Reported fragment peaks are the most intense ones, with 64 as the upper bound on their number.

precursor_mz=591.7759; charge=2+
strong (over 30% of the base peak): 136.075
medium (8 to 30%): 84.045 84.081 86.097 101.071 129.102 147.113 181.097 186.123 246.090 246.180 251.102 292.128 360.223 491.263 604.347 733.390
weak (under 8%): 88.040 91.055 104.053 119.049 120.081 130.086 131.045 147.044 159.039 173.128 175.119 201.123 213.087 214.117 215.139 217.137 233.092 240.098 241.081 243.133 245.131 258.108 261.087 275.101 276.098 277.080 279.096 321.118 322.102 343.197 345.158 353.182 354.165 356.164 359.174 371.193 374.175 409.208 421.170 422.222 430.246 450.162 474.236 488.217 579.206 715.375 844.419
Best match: (+43.01)-DYQELMNVK
Confidence: good, 90%
Chemical formula: C50H79N13O18S | Precursor error: -1.2 ppm | Explained intensity: 79%
Ion assignments:
Imm-E-H2O: 84.045
Imm-K-NH3: 84.081
Imm-L/I: 86.097
Imm-D: 88.040
Imm-Q: 101.071
Imm-M: 104.053
y1-H2O: 129.102
y1-NH3: 130.086
a1: 131.045
Imm-Y: 136.075
y1: 147.113
b1: 159.039
int(NV-CO): 186.123
int(NV): 214.117
int(EL-CO): 215.139
int(LM-CO): 217.137
int(QE-H2O): 240.098
int(EL): 243.133
int(LM): 245.131
int(MN): 246.090
y2: 246.180
int(QE): 258.108
int(YQ): 292.128
b2: 322.102
y3-NH3: 343.197
int(MNV): 345.158
int(QEL-H2O): 353.182
int(ELM-H2O): 356.164
int(LMN): 359.174
y3: 360.223
int(QEL): 371.193
int(ELM): 374.175
int(YQE): 421.170
y7-H2O^2: 422.222
b3: 450.162
y4-NH3: 474.236
int(ELMN): 488.217
y4: 491.263
b4: 579.206
y5: 604.347
y6-H2O: 715.375
y6: 733.390
y7-NH3: 844.419

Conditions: The sample comes from Homo sapiens. Experimental condition: material: skin, forearm (sun-exposed). The proteins were cleaved with trypsin. Tandem mass spectra were obtained on LTQ Orbitrap Velos.